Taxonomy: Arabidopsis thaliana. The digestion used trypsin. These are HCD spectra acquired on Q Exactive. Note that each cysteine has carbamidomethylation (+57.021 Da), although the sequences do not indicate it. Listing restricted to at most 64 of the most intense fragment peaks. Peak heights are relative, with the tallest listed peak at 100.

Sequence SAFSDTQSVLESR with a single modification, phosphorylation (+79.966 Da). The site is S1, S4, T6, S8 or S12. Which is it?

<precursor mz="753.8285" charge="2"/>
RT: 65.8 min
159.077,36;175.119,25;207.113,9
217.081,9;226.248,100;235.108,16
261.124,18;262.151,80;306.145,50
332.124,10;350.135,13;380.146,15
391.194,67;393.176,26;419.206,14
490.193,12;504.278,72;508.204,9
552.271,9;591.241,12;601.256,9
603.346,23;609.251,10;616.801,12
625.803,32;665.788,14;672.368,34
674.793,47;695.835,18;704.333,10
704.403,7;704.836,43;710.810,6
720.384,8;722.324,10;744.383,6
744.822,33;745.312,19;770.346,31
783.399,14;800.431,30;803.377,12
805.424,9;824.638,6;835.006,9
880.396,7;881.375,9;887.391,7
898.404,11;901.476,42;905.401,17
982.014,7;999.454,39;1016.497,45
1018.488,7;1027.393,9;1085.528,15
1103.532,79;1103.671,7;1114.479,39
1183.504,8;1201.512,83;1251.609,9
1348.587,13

site: S8 | peptide: SAFSDTQS[Phospho]VLESR. ion(s): b6 at 609.251, y6 at 770.346 and y7 at 898.404 | fits: S8 | does not fit: T6. Compatible with y6 at 770.346, y8 at 999.454 and y9 at 1114.479: S8. Not compatible: S4. Modification at S8 explains y2 at 262.151, y3 at 391.194 and y4 at 504.278; modification at S12 does not.

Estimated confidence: 99%
Marked peaks: y10 (1201.512); y2 (262.151); y10-H3PO4 (1103.532); y4 (504.278); y3 (391.194); b3 (306.145); y11++ (674.793); y9-H3PO4 (1016.497); parent-H3PO4++ (704.836); y8-H3PO4 (901.476); y9 (1114.479); y8 (999.454); b2 (159.077); y6-H3PO4 (672.368); parent-H2O++ (744.822); y11-H3PO4++ (625.803); y6 (770.346); y7-H3PO4 (800.431); b4 (393.176); y1 (175.119); y5 (603.346); parent-NH3++ (745.312); b9-H3PO4 (905.401); int. FS (235.108); y11-H2O++ (665.788); int. FSD (350.135); y11 (1348.587); b5-H2O (490.193); b6-H2O (591.241); y7 (898.404); b6 (609.251); int. FSD-H2O (332.124); int. FS-CO (207.113); y7-NH3 (881.375); b5 (508.204); int. DT (217.081); y10++ (601.256); y10-H3PO4++ (552.271); y10-H2O (1183.504); y7-H2O (880.396); b10-H3PO4 (1018.488)